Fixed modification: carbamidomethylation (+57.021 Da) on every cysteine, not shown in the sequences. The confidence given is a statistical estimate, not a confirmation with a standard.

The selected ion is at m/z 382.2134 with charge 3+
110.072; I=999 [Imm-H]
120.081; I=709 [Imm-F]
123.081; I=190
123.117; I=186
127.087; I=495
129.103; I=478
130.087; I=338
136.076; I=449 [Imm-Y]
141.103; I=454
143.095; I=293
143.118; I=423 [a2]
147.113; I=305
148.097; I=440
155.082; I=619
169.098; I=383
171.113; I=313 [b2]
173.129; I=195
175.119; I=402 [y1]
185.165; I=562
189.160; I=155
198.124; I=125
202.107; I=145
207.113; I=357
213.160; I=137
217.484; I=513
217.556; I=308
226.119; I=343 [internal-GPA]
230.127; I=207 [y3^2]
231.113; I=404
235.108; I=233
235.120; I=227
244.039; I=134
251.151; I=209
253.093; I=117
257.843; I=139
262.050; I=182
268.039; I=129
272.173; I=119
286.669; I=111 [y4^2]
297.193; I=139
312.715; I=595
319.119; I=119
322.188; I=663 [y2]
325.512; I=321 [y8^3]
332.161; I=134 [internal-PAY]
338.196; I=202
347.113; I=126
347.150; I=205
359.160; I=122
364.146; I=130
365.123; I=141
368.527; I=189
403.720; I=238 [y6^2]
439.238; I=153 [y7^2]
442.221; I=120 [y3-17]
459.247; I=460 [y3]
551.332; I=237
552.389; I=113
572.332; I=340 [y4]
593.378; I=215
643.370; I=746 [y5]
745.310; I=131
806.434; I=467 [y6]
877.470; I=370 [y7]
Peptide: IGPAYALHFR
Posterior probability: 99%
Modifications: none | Formula: C55H81N15O12 | Theoretical neutral mass: 1143.6189 Da | Precursor error: -0.5 ppm | Intensity explained: 41% | Bonds covered: 8 of 9 | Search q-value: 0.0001 | Precursor neutral mass: 1143.618 Da | Residues the ladder does not order: I1-G2

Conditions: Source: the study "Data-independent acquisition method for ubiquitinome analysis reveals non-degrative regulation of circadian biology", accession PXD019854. The sample comes from Homo sapiens. Recorded for this sample: strain: U2OS; material: cells; treatment: MG132 (proteasome inhibitor); dose: 10 µM; time: 4 h; medium: DMEM with 10% fetal bovine serum; extract: diGly (K-ε-GG) antibody enrichment; fraction: pool P2. Digestion: trypsin. Peptides were fragmented with HCD and the spectra were recorded on Q Exactive.